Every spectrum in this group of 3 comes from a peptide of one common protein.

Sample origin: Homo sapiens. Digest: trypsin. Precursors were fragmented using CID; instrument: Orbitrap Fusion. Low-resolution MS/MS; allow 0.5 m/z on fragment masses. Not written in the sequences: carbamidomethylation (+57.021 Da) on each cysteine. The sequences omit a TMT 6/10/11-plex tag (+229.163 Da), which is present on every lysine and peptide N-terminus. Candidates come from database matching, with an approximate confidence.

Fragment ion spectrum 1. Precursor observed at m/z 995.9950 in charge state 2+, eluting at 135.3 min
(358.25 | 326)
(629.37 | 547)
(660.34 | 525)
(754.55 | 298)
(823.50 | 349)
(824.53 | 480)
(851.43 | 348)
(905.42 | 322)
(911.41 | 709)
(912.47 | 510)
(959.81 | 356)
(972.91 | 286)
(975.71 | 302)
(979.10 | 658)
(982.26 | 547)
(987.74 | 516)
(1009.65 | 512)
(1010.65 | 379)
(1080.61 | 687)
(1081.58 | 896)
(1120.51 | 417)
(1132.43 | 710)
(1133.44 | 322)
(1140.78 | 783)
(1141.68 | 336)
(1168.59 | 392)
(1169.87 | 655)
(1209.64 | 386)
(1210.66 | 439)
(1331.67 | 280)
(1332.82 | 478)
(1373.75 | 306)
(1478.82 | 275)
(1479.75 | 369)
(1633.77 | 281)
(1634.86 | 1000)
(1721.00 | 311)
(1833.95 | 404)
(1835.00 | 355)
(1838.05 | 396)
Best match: QSSSYEAWYFLQPR (confidence 99%)
Peak identities: b6 911.41 | y8 1080.61 | y5 660.34 | y7 1009.65 | b6+i 912.47 | b8 1168.59 | y9 1209.64 | y7+i 1010.65 | y6 823.50 | b1 358.25 | a5 754.55 | y13 1633.77 | b9 1331.67 | b10 1478.82

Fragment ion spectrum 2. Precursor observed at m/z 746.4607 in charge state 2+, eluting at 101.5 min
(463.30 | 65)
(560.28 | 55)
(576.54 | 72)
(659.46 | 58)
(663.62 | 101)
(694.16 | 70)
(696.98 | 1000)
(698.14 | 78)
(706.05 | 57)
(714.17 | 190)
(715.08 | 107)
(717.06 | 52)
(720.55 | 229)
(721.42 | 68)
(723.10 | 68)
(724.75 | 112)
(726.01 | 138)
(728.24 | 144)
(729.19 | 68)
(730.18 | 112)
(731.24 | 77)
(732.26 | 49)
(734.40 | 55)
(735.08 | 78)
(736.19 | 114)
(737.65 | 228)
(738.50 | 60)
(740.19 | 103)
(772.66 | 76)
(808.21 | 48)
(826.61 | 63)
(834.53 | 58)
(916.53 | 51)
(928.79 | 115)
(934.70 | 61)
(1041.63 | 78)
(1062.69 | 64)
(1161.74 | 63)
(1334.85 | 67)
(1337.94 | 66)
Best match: TVQTLGSLSK (confidence 99%)
Peak identities: y5 720.55 | prec-18(2+) 737.65 | y4 663.62 | b5 772.66 | y3 576.54 | y5+i 721.42 | y2 463.30 | y8 1062.69 | y9 1161.74 | y7 934.70 | b4 659.46

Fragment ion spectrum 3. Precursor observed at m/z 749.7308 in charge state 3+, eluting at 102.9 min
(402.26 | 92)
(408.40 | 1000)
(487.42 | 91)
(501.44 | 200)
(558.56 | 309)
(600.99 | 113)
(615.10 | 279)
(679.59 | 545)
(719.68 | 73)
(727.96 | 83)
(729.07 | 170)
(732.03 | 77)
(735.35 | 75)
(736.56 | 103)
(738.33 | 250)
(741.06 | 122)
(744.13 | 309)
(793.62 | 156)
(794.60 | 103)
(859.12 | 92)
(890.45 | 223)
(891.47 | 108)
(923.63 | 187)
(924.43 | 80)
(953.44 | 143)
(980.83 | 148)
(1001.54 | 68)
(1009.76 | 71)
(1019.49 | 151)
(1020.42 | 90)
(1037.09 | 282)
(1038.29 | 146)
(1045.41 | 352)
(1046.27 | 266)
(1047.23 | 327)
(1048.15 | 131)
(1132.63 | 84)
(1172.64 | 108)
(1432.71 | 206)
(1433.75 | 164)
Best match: LKDGENLENNMENLR (confidence 99%)
Peak identities: b3(2+) 408.40 | b8(2+) 679.59 | b6(2+) 558.56 | prec-18(3+) 744.13 | b14(2+) 1037.09 | b7(2+) or y10-18(2+) 615.10 | y7 890.45 | y12 1432.71 | b5(2+) or y8-18(2+) 501.44 | b12(2+) 923.63 | y12+i 1433.75 | b10(2+) 793.62 | y8 1019.49 | b13(2+) 980.83 | y14(2+) 953.44 | y7+i 891.47 | b9(2+) 736.56 | y3 402.26 | b11(2+) 859.12 | y8+i 1020.42 | y9 1132.63 | b5 1001.54

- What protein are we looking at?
  Ras GTPase-activating protein 3 (RASA3, Q14644).

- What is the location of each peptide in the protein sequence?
  QSSSYEAWYFLQPR (255-268), LKDGENLENNMENLR (417-431), TVQTLGSLSK (518-527).

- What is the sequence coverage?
  Coverage = 39/834 residues = 5%.